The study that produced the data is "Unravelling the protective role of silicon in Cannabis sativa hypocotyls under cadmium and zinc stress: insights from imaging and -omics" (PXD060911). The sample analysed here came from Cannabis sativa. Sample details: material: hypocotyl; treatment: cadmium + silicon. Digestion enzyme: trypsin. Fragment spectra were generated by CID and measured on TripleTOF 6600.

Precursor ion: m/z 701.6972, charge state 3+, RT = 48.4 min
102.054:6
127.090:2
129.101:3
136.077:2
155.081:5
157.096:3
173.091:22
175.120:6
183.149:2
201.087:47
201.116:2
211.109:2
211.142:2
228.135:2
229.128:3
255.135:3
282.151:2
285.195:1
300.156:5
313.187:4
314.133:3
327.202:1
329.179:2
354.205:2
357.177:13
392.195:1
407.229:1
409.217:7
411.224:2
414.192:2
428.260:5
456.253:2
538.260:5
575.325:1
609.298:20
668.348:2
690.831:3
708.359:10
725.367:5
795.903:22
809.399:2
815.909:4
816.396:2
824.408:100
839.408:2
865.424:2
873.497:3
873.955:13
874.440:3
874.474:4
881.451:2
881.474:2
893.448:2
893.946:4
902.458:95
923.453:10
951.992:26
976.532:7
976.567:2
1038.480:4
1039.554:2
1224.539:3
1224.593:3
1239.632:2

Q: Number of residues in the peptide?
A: Its length is 19 residues.

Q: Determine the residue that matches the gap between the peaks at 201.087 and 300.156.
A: That is a gap of 99.069, so it matches valine (V) (residue mass 99.068).

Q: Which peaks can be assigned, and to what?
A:
m/z 175.120: y1 +R
m/z 409.217: y3 +YA
m/z 538.260: y4 +E
m/z 609.298: y5 +A
m/z 708.359: y6 +V
m/z 923.453: y8 +NT
m/z 1038.480: y9 +D
m/z 690.831: y11 2+ +RW
m/z 795.903: y13 2+ +PI
m/z 824.408: y14 2+ +G
m/z 873.955: y15 2+ +V
m/z 902.458: y16 2+ +G
m/z 951.992: y17 2+ +V
m/z 201.087: b2 +AE
m/z 300.156: b3 +V
m/z 357.177: b4 +G
m/z 229.128: y2-NH3
m/z 392.195: y3-NH3
m/z 815.909: y14-NH3 2+
m/z 865.424: y15-NH3 2+
m/z 893.448: y16-H2O 2+
m/z 893.946: y16-NH3 2+
m/z 839.408: b16-NH3 2+
m/z 173.091: a2
m/z 329.179: a4
m/z 129.101: internal VG-CO
m/z 155.081: internal GP
m/z 157.096: internal VG
m/z 183.149: internal PI-CO
m/z 211.142: internal PI
m/z 313.187: internal VGVG
m/z 668.348: internal PIRWD
m/z 102.054: imm(E)
m/z 136.077: imm(Y)

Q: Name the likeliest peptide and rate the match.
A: AEVGVGPIRWDNTVAEYAR (confidence 99%)

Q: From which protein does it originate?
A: SCP domain-containing protein (G4B88_006669, A0A7J6GGT1), residues 274 to 292.

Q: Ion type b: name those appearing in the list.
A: b2, b3 and b4.

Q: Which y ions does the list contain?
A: y1, y3, y4, y5, y6, y8, y9, y11, y13, y14, y15, y16 and y17.

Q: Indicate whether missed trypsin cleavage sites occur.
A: 1 missed, following R9.